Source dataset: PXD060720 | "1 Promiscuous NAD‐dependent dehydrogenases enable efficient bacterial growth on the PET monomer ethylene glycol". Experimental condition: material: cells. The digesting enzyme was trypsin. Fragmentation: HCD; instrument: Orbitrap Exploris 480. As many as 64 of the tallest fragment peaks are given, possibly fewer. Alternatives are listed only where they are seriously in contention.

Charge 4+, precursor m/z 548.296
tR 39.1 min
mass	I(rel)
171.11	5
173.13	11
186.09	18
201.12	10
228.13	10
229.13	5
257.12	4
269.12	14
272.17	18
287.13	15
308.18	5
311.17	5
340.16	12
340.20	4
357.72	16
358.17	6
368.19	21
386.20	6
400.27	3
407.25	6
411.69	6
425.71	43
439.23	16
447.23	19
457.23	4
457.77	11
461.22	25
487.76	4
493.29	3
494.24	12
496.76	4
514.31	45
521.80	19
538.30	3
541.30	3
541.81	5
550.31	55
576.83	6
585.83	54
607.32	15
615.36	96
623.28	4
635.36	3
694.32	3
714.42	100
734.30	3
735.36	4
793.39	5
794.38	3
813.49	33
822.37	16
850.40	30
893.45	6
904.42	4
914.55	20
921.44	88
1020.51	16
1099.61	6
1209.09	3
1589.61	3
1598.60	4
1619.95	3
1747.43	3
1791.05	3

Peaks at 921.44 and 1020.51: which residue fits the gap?
The separation is 99.07, consistent with valine (V) at residue mass 99.07.

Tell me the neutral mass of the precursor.
Applying (m/z − 1.00728) × 4 yields 2189.155 Da.

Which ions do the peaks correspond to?
714.42: y(7), 615.36: y(6), 921.44: b(8), 550.31: y(12)^2, 585.83: y(13)^2, 514.31: y(5), 425.71: b(7)^2, 813.49: y(8), 850.40: b(7), 461.22: b(8)^2, 368.19: b(6)^2, 914.55: y(9), 521.80: y(11)^2, 186.09: int(AGG), 272.17: y(2), 357.72: y(7)^2, 1020.51: b(9), 607.32: b(5), 287.13: int(GGAT), 494.24: b(4), 457.77: y(9)^2, 173.13: int(TV-CO), 228.13: b(2), 201.12: int(TV), 407.25: y(8)^2, 576.83: y(13)-H2O^2, 893.45: a(8), 1099.61: y(12), 171.11: int(AV), 308.18: y(6)^2, 257.12: int(AGGA), 340.20: int(GGKP), 493.29: y(10)^2, 400.27: y(3), 635.36: y(14)^2, 541.30: y(12)-H2O^2

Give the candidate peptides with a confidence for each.
VQEHIQDAVAGGATVVTGGKPR [secure, 99%]